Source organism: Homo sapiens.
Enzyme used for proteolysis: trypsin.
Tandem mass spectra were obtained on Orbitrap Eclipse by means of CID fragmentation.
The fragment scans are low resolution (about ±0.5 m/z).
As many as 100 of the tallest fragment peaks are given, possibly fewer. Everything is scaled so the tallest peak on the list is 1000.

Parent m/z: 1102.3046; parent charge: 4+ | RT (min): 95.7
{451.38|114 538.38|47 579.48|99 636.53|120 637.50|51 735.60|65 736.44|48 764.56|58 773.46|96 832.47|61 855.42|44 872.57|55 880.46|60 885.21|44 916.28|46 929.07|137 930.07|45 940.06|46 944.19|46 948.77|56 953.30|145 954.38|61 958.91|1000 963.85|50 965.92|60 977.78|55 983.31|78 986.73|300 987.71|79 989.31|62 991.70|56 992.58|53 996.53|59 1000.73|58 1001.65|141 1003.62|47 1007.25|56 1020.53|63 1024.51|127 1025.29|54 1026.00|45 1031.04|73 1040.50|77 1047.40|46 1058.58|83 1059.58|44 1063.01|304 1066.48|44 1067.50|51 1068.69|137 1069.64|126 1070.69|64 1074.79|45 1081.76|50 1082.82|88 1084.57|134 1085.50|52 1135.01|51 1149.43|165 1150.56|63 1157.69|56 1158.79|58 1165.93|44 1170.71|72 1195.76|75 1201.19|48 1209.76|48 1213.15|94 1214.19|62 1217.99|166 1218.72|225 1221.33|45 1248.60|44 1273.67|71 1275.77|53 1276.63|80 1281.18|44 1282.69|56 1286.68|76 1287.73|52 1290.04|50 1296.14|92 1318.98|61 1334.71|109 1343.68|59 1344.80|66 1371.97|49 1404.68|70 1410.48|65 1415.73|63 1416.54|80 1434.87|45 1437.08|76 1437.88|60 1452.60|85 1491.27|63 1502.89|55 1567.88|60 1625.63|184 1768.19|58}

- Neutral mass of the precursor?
  The expression (m/z − 1.00728) × 4 evaluates to 4405.189 Da.

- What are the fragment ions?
  y1	451.38
y3	636.53
y4	773.46
y5	872.57
y6	1001.65
y8	1157.69
y8(2+)	579.48
y18(2+)	1217.99
y19(2+)	1275.77
y22(2+)	1452.60
b5	832.47
b10	1404.68
b14(2+)	929.07
b15(2+)	986.73
b18(2+)	1149.43
b19(2+)	1213.15
b20(2+)	1286.68
b21(2+)	1343.68
b24(2+)	1567.88
b25(2+)	1625.63
y7-H2O	1082.82
b21-H2O(2+) or y32(3+)	1334.71
y3 M+1	637.50

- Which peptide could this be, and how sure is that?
  (tmtpro)-TPEVTC(cam)VVVDVSHEDPEVQFNWYVDGVEVHNAK(tmtpro)
Probability: 0.98